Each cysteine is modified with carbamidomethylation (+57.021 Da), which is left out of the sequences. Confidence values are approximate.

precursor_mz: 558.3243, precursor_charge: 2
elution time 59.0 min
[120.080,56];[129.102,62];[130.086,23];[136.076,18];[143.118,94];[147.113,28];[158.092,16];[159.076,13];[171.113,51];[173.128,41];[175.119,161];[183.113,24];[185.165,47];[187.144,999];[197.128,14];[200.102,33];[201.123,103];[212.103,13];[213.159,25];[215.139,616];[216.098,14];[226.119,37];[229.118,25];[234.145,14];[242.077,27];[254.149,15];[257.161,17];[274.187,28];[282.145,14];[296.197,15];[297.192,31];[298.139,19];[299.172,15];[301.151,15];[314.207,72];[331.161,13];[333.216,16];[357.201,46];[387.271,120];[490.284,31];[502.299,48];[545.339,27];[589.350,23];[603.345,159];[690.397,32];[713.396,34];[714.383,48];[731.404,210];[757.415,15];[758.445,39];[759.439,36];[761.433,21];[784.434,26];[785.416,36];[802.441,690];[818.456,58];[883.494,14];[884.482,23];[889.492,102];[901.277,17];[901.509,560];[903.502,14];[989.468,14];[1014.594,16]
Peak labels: 143.118 int(VA-CO), 158.092 y1-NH3+, 171.113 int(VA), 175.119 y1+, 185.165 int(LV-CO), 187.144 a2+, 197.128 b2-H2O+, 200.102 int(AQ), 213.159 int(LV), 215.139 b2+, 257.161 y2-NH3+, 274.187 y2+, 296.197 b3-H2O+, 299.172 int(VAQ), 301.151 int(AQT), 314.207 b3+, 357.201 y6-H2O++, 387.271 y3+, 502.299 y4+, 603.345 y5+, 713.396 y6-H2O+, 714.383 y6-NH3+, 731.404 y6+, 784.434 y7-H2O+, 785.416 y7-NH3+, 802.441 y7+, 883.494 y8-H2O+, 884.482 y8-NH3+, 901.509 y8+, 1014.594 y9+
Peptide: TLVAQTDLVR [very strong]
Explained intensity: 80%
Bonds covered: 9 of 9
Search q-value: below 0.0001
Protein: Ribosomal large subunit pseudouridine synthase D (rluD, Q1LNP0)
Stretches of unproven order: none
Likely interfering peptide: EVAGATVAMIR, 2+, precursor 559.31. Ions: 229.118 b2+, 589.350 y5+, 690.397 y6+, 761.433 y7+, 818.456 y8+, 889.492 y9+

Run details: Source species: Cupriavidus metallidurans CH34. The sample: medium: Tris-buffered mineral salt medium with sodium gluconate. Proteins were subjected to digestion with trypsin. Fragmentation was carried out by HCD, with Orbitrap Exploris 480 as the instrument.